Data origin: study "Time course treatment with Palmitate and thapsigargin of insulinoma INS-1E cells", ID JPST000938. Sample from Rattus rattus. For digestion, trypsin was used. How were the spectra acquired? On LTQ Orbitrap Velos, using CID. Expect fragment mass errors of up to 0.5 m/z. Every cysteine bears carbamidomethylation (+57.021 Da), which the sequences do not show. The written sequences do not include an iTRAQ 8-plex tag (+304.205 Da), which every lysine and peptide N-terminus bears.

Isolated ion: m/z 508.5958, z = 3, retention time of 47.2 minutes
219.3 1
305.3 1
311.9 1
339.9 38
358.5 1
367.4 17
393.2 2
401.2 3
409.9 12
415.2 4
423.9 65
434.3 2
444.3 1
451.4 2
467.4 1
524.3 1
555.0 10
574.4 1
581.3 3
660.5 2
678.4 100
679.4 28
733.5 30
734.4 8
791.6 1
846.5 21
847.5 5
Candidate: EGNQIPGFSDR
Estimated confidence: 99%
Competing matches: none in contention
PTMs: only the fixed ones
Molecular formula: C58[13C]7H102N19[15N]O22
Monoisotopic mass: 1522.7683 Da
Error: -1.8 ppm
Matched intensity: 88%
Bond coverage: 5 of 10
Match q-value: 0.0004
Protein match: Rab-like protein 3 (Rabl3, A0A8I6A072)
Order not fixed by the main ion series: G2-Q4, F8-R11
Fragment matches: 524.3 is y4; 581.3 is y5; 678.4 is y6; 339.9 is y6++; 434.3 is b1; 733.5 is b4; 367.4 is b4++; 846.5 is b5; 423.9 is b5++; 451.4 is y8-H2O++; 679.4 is y6 13C; 734.4 is b4 13C; 847.5 is b5 13C